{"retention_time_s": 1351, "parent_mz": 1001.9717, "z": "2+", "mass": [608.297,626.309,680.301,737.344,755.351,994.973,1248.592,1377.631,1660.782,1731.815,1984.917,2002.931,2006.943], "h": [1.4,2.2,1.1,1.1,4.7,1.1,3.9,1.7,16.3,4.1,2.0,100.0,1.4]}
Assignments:
b7-H2O	608.297
b7	626.309
y6	680.301
b8-H2O	737.344
b8	755.351
y12	1248.592
y13	1377.631
y16	1660.782
y17	1731.815
precursor	2002.931
Peptide matches:
1) AEAAPSVEPSADVVSEESTK | 0.90
Monoisotopic mass: 2001.9379 Da
Explained intensity: 97%
Bond coverage: 5 of 19
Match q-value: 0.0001
Protein match: Uncharacterized protein (PDIGIT_LOCUS7175, A0A9W4UFV2)
Location: 1240-1259
Observed mass: 2001.929 Da
Order taken from the database: A1-A3, P5-V7, P9-V14, S15-K20

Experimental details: The sample was taken from Periconia digitata. Cleavage enzyme: trypsin. Instrument = timsTOF Pro.